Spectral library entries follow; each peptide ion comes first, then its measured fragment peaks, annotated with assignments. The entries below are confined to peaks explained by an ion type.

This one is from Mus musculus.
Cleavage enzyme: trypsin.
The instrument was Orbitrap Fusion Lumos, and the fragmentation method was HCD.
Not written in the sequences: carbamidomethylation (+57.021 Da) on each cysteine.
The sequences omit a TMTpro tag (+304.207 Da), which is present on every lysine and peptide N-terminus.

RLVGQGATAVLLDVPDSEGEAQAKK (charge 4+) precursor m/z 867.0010
342.203 9 LLD internal
451.320 18 y1+
477.833 7 y3++
541.862 6 y4++
544.331 24 b8++
577.381 12 y5++
579.850 74 b9++
629.384 89 b10++
670.414 16 y7++
685.926 49 b11++
742.470 10 b12++
742.970 15 b12++ isotope
778.451 22 y9++
799.982 78 b13++
800.483 100 b13++ isotope
835.957 7 y10++
849.517 6 b14++
850.018 8 b14++ isotope
883.622 7 y2+
884.491 55 y11++
884.992 68 y11++ isotope
934.025 6 y12++
934.529 9 y12++ isotope
954.662 7 y3+
991.535 6 y13++
992.040 11 y13++ isotope
1158.694 10 b9+
1229.764 7 a10+
1257.763 10 b10+
1370.842 6 b11+
1598.955 13 b13+
1599.958 19 b13+ isotope
Confidence: 0.99

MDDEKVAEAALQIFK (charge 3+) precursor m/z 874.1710
305.215 35 whole tag
451.320 100 y1+
598.391 78 y2+
614.328 24 b5++
663.866 24 b6++
666.312 17 b3+
699.385 37 b7++
711.475 42 y3+
763.907 61 b8++
799.424 47 b9++
834.939 80 b10++
839.527 19 y4+
891.487 47 b11++
952.622 18 y5+
955.512 50 b12++
1023.655 19 y6+
1094.688 16 y7+
Confidence: 0.99

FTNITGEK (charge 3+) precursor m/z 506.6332
102.055 3 immonium E
120.081 5 immonium F
141.066 3 TG-H2O internal
159.077 9 TG internal
187.071 4 GE internal
281.680 6 y2-H2O++
305.215 12 whole tag
424.288 4 a1+
451.320 54 y1+
452.283 25 b1+
535.321 9 b2-H2O+
553.331 16 b2+
562.353 3 y2-H2O+
580.363 14 y2+
619.374 3 y3-H2O+
637.385 49 y3+
639.381 12 a3+
649.363 7 b3-H2O+
667.374 100 b3+
738.433 23 y4+
752.463 6 a4+
780.458 11 b4+
Confidence: 0.99

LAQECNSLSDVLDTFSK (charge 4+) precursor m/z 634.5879
120.081 52 immonium F
217.082 10 DT internal
418.299 18 b1+
451.320 40 y1+
489.337 35 b2+
538.353 100 y2+
617.396 41 b3+
685.423 19 y3+
746.439 28 b4+
901.496 13 y5+
906.467 20 b5+
1014.579 9 y6+
1020.506 9 b6+
Confidence: 0.99

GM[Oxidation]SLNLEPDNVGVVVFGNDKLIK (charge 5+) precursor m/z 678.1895
120.081 42 immonium F
213.087 16 PD internal
228.134 13 LN internal
305.215 22 whole tag
327.130 43 PDN internal
362.235 14 b1+
426.199 22 PDNV internal
451.320 100 y1+
483.220 12 PDNVG internal
509.270 31 b2+
555.399 24 y4++
564.404 44 y2+
578.294 22 b3-H2O+
582.288 22 PDNVGV internal
596.304 88 b3+
612.912 13 y5++
669.934 19 y6++
698.444 59 y7++
709.387 34 b4+
759.432 14 b5-CH4SO+
771.979 62 y8++
821.512 49 y9++
823.430 57 b5+
871.048 27 y10++
936.518 16 b6+
949.094 23 y12++
1065.556 53 b7+
Confidence: 0.99